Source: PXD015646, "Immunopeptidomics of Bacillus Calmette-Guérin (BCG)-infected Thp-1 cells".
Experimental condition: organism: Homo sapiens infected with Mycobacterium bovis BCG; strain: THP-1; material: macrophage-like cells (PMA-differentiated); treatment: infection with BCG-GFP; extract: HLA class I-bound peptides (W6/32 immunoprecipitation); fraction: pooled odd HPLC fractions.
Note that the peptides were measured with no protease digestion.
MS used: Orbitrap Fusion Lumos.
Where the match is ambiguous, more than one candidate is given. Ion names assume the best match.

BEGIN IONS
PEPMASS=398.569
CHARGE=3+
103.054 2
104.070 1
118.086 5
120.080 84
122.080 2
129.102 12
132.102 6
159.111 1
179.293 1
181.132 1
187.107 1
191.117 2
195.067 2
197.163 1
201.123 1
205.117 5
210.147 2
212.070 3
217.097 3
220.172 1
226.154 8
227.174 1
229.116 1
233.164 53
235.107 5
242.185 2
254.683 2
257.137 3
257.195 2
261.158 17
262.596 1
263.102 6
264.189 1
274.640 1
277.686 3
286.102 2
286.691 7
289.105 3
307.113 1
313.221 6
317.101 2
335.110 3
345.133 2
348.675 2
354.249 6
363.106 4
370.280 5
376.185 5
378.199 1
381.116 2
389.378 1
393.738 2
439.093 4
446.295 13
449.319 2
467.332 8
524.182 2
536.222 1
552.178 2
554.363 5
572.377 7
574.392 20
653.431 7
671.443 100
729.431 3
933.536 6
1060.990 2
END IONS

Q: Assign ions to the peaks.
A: 118.086 -> y1, 205.117 -> y2, 446.295 -> y4, 574.392 -> y5, 671.443 -> y6, 393.738 -> y7 2+, 933.536 -> y8, 261.158 -> b2, 187.107 -> y2-H2O, 653.431 -> y6-H2O, 233.164 -> a2, 201.123 -> int(LS), 226.154 -> int(PK), 235.107 -> int(FD-CO), 242.185 -> int(KL), 257.195 -> int(KK), 263.102 -> int(FD), 354.249 -> int(PKK), 370.280 -> int(KKL), 376.185 -> int(LFD), 467.332 -> int(PKKL), 554.363 -> int(PKKLS), 120.080 -> imm. F

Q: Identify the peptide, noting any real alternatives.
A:
  FLFDPKKLSV | 99%

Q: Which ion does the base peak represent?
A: You are looking at y6 at m/z 671.443, which corresponds to the last 6 residues (PKKLSV), charge 1+.

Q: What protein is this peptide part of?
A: Protein diaphanous homolog 1 (DIAPH1, O60610, Homo sapiens), residues 1122 to 1131.

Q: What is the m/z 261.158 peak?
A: m/z 261.158 is assigned as b2, that is, the first 2 residues (FL), charge 1+.